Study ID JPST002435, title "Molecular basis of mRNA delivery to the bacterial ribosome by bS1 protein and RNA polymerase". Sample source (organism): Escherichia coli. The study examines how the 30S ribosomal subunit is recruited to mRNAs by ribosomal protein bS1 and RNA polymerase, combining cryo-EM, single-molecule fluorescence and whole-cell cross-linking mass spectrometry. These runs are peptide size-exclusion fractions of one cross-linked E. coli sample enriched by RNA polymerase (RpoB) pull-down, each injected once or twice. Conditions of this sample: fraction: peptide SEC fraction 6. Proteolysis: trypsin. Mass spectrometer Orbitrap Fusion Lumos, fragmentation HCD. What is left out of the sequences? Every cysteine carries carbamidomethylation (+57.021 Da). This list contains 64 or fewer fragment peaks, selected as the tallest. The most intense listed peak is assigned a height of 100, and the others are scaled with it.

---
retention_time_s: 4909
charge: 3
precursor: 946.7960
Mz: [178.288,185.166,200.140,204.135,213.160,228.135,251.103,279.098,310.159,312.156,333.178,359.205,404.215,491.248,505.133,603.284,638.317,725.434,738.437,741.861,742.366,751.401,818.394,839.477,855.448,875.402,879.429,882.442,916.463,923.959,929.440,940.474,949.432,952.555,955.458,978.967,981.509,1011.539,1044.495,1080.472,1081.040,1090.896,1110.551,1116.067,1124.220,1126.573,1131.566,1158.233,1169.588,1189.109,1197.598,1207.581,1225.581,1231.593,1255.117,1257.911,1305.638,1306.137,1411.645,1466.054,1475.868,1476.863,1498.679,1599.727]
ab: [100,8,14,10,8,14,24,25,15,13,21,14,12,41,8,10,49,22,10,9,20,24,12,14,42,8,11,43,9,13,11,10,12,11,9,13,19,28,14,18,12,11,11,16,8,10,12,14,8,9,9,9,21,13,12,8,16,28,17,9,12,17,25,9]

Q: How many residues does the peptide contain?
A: 27 residues.

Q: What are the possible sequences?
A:
  LVDGDELIGVDLTSGEDEVMLFSAEGK (prob. 99%)

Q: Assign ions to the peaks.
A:
y2 +GK	204.14
y3 +E	333.18
y4 +A	404.22
y5 +S	491.25
y6 +F	638.32
y7 +L	751.40
y8 +M	882.44
y9 +V	981.51
y10 +E	1110.55
y11 +D	1225.58
y13 +GE	1411.65
y14 +S	1498.68
y15 +T	1599.73
b2 +LV	213.16
b7	742.37
b8 +I	855.45
b10 +GV	1011.54
b11 +D	1126.57
y11-H2O	1207.58
a2	185.17

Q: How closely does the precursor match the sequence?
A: Calculation gives m/z 946.7916, hence an error of +4.7 ppm.